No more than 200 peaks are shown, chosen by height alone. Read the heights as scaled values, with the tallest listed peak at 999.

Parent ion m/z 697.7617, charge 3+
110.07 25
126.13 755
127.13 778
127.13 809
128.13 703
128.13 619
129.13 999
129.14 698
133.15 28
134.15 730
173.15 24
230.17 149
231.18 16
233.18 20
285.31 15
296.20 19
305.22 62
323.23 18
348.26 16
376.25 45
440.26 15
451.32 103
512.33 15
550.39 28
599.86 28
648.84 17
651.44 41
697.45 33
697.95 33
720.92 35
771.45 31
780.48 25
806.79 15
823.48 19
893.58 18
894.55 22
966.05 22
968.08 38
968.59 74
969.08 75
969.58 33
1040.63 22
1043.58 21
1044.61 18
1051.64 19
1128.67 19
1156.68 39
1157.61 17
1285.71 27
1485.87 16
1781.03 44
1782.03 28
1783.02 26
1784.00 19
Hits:
1) (tmtpro)-AGGK(tmtpro)EFLETVK(tmtpro) (confidence 99%)
Molecular formula: C77[13C]21H162N16[15N]6O26; Calculated mass: 2090.2557 Da; Precursor error: +3.6 ppm; Protein: Core histone macro-H2A.2 (Macroh2a2, Q8CCK0); Protein positions: 236-246
Fragment ions: 126.13: tag reporter, 127.13: tag reporter, 127.13: tag reporter, 128.13: tag reporter, 128.13: tag reporter, 129.13: tag reporter, 129.14: tag reporter, 133.15: tag reporter, 134.15: tag reporter, 305.22: whole tag, 348.26: a1, 376.25: b1, 451.32: y1, 550.39: y2, 599.86: b6++, 651.44: y3, 720.92: b8++, 771.45: b9++, 780.48: y4, 893.58: y5, 1040.63: y6, 1051.64: b5

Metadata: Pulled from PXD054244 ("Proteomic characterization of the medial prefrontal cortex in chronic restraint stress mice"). Source species: Mus musculus. Conditions of this sample: material: medial prefrontal cortex. Proteolysis was carried out with trypsin. Instrument: Orbitrap Fusion Lumos.